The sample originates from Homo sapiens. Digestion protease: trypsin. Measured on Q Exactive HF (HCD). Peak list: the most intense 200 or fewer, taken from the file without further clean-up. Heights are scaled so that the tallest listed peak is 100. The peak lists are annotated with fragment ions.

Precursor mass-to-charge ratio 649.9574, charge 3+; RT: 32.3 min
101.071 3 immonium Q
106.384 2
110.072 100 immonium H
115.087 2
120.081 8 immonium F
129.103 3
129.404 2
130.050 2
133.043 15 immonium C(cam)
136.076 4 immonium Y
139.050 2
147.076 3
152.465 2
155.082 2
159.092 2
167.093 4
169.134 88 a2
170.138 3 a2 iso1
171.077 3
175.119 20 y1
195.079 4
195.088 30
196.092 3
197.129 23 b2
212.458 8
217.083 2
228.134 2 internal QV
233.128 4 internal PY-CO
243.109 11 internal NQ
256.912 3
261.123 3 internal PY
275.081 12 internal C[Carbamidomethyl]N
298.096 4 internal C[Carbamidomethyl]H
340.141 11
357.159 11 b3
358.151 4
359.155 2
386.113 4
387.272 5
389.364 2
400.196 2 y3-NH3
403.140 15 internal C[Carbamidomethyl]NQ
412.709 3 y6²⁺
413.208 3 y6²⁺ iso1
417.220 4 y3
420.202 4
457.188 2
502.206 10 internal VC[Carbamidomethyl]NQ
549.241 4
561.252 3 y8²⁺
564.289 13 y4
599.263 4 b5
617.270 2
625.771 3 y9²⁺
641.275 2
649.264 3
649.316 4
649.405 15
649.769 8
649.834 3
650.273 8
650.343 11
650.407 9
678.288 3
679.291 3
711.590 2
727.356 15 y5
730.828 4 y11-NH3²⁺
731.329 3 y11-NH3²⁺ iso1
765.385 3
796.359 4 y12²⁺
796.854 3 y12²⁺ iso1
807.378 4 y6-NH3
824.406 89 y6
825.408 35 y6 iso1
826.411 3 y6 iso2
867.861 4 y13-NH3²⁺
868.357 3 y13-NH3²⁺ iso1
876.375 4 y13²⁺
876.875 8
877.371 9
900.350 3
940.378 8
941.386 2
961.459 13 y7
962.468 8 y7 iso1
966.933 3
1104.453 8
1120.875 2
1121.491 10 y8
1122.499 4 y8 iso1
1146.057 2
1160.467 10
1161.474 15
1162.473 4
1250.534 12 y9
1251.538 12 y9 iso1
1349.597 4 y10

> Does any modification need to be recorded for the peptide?
Yes (carbamidomethylation on C3 and carbamidomethylation on C8).

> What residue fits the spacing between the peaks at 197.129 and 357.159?
The separation is 160.030, consistent with cysteine (C) with carbamidomethylation at residue mass 160.031.

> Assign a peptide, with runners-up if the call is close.
1. PVC[Carbamidomethyl]NQVEC[Carbamidomethyl]HPYFNQR (99%)

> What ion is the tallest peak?
The peak at m/z 110.072 is assigned to immonium H, which represents the immonium ion of histidine.

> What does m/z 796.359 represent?
For m/z 796.359, the assignment is y12²⁺: the last 12 residues (NQVECHPYFNQR), charge 2+.